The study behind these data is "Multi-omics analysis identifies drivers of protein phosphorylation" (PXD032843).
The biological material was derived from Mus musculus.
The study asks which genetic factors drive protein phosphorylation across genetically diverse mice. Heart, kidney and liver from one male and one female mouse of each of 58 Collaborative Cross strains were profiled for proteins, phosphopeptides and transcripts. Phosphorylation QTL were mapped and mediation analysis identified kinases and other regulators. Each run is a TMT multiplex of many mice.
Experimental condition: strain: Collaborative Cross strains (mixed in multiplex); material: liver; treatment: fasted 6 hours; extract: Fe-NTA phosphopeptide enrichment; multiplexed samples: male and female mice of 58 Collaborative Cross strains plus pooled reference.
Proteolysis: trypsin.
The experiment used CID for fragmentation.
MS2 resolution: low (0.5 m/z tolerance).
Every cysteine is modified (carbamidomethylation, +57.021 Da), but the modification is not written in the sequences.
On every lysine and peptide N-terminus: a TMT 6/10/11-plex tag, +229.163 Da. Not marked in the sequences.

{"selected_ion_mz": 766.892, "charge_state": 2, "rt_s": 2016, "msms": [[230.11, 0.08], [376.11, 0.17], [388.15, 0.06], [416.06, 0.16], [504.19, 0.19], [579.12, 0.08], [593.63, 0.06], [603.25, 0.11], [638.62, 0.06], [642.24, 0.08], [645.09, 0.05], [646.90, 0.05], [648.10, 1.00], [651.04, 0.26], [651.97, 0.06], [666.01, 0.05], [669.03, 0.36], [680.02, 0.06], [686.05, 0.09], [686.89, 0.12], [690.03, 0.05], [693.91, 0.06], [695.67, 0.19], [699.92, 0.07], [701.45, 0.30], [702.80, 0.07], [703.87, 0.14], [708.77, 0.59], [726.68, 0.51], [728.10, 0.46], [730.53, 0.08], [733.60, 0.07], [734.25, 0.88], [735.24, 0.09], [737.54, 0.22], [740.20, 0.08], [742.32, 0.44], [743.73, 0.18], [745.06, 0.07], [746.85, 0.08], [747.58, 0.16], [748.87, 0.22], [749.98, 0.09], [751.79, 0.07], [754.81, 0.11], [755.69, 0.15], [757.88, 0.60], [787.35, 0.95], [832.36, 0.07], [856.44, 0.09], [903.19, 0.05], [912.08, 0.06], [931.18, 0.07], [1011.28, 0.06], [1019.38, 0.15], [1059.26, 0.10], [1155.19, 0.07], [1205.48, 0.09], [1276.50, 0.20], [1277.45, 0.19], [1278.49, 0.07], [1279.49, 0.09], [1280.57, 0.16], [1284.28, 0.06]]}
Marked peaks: y1+ +K 376.11; y2+ +Q 504.19; y3+ +V 603.25; y5+ +PS 787.35; b2+ +GE 416.06; b3+ +Y 579.12; y6-H3PO4+ 856.44; y7-H3PO4+ 1019.38; b4-H3PO4+ 648.10; b4-H2O+ 728.10; b5-H3PO4+ 745.06; b6-H3PO4+ 832.36; b7-H3PO4+ 931.18; b7-H2O+ 1011.28; b8-H3PO4+ 1059.26; a2+ 388.15; precursor-H2O++ 757.88
Matches:
  GEYS(+79.97)PSVQK, very strong
Mods: phosphorylation on S4
Chemical formula: C59[13C]8H108N13[15N]2O23P
Calculated monoisotopic mass: 1531.7689 Da
Explained intensity: 38%
Cleavages seen: 6 of 8
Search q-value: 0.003
Protein match: Uricase (Uox, P25688)
Protein positions: 228-236
Precursor neutral mass: 1531.769 Da
Residues whose order the peaks leave open: G1-E2, P5-S6